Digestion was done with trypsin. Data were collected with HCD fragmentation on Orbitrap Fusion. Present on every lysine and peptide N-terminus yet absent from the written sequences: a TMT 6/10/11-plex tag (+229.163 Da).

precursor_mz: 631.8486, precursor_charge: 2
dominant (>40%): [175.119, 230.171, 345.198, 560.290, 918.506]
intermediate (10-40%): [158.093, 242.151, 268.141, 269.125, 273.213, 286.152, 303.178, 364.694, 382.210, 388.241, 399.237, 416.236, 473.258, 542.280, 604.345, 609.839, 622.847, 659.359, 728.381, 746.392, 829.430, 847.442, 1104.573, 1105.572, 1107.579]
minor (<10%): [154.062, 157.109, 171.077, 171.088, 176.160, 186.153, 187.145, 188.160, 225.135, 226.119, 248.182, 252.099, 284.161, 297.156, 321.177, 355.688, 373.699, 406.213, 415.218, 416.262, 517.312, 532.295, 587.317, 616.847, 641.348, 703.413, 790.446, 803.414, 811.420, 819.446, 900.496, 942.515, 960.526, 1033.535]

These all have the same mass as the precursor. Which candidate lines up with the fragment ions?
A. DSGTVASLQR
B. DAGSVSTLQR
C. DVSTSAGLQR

DAGSVSTLQR (B). Matches among the b and y ions: 8 for A, 16 for B and 8 for C.

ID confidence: confident
Annotation:
157.109  y1-H2O
158.093  y1-NH3
175.119  y1
230.171  whole tag
242.151  LQ internal
286.152  y2-NH3
303.178  y2
345.198  b1
388.241  a2
399.237  y3-NH3
416.236  b2
416.262  y3
473.258  b3
517.312  y4
532.295  a4
542.280  b4-H2O
560.290  b4
587.317  y5-NH3
604.345  y5
622.847  precursor-H2O 2+
641.348  b5-H2O
659.359  b5
703.413  y6
728.381  b6-H2O
746.392  b6
790.446  y7
819.446  a7
829.430  b7-H2O
847.442  b7
900.496  y9-H2O
918.506  y9
942.515  b8-H2O
960.526  b8